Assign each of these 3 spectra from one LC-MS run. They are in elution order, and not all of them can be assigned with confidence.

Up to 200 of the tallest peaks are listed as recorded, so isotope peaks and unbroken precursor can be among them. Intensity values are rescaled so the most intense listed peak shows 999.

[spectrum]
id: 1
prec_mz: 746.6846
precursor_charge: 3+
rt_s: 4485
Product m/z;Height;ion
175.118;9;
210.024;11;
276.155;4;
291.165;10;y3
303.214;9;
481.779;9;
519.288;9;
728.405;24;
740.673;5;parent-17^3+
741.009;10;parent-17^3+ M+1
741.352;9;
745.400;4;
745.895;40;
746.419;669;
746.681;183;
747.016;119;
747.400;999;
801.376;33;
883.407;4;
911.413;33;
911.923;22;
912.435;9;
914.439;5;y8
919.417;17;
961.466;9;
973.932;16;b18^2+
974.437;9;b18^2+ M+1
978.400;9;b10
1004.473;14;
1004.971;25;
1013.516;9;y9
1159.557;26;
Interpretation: RSSDGEGSMAFVVTHRNDGSK selected as M+1
Match probability: 0.60
Observed mass: 2237.032 Da (M+1 peak)

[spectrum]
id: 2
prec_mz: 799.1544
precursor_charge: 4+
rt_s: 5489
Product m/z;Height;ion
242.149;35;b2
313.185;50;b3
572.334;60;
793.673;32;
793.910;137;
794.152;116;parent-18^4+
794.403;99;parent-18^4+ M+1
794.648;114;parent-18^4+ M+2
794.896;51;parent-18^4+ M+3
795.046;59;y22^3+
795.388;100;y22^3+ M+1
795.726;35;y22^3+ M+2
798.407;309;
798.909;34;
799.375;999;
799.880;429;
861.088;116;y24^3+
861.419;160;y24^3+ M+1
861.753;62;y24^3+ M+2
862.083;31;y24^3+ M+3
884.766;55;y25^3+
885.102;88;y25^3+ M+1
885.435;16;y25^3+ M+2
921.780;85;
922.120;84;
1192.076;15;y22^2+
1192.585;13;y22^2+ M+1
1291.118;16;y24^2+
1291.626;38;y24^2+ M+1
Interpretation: QLAVQAPTPQAHAARPDASEEPQHAVLAC[Carbamidomethyl]K selected as M+2
Match probability: 0.50
Observed mass: 3192.588 Da (M+2 peak)

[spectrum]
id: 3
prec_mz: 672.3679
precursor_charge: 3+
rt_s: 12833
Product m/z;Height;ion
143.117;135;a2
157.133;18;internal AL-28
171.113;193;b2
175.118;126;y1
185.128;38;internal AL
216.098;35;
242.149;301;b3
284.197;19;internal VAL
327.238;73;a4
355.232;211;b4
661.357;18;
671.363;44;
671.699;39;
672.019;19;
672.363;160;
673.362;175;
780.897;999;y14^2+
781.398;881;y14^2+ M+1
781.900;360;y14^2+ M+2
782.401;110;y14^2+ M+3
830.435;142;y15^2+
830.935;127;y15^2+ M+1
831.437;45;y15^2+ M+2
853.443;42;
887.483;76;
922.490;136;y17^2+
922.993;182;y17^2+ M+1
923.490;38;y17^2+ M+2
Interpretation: AVALVPSGEWGDRVLAAFR selected as M+1
Match probability: 0.90
Mods: none
Calculated mass: 2013.0796 Da
Observed mass: 2014.082 Da (M+1 peak)

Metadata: This sample is of Pseudomonas putida KT2440 origin. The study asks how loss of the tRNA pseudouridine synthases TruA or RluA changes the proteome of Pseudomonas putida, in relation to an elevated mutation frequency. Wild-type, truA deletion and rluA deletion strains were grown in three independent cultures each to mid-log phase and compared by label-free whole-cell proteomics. Sample details: strain: PaW85 (KT2440 isogenic); material: whole cells; genotype: wild type; medium: M9 glucose + casamino acids; time: mid-log phase. Proteolysis: trypsin. Measured on LTQ Orbitrap XL.